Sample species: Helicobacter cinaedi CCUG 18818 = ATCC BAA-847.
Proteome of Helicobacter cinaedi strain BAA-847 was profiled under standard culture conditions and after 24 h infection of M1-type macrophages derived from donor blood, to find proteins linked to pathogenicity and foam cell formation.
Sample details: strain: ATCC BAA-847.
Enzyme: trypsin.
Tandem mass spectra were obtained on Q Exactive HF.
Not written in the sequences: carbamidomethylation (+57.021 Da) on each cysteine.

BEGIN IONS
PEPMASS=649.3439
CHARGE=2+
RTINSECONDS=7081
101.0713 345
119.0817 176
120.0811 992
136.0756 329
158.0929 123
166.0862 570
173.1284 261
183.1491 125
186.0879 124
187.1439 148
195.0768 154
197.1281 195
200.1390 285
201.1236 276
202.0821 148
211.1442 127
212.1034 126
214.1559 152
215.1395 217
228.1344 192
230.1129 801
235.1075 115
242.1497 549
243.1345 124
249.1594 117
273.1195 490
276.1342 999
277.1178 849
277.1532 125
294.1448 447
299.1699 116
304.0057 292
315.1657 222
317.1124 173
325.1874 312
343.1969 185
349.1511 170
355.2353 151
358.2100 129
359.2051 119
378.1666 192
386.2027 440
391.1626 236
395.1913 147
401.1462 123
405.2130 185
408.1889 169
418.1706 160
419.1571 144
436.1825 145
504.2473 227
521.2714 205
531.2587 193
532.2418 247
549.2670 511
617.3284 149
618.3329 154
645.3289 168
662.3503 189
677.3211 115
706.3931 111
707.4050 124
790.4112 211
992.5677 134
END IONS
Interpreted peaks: {"166.0862": "y1", "294.1448": "y2", "395.1913": "y3", "201.1236": "b2", "315.1657": "b3", "386.2027": "b4", "549.2670": "b5", "662.3503": "b6", "790.4112": "b7", "276.1342": "y2-H2O", "277.1178": "y2-NH3", "378.1666": "y3-NH3", "531.2587": "b5-H2O", "532.2418": "b5-NH3", "645.3289": "b6-NH3", "173.1284": "a2", "358.2100": "a4", "521.2714": "a5", "273.1195": "int. SNA", "325.1874": "int. QLT-H2O", "343.1969": "int. QLT", "349.1511": "int. NAY", "355.2353": "int. LQL", "405.2130": "int. YLQ", "436.1825": "int. SNAY", "101.0713": "imm. Q", "120.0811": "imm. F", "136.0756": "imm. Y"}
Likeliest peptide: LSNAYLQLTQF (secure, 99%)
Mods: none | Molecular formula: C60H92N14O18 | Calculated mass: 1296.6714 Da | Error: +1.4 ppm | Share of listed intensity explained: 59% | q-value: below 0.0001 | Organism: Helicobacter cinaedi | Measured neutral mass: 1296.673 Da | Order not shown by the fragments: L1-S2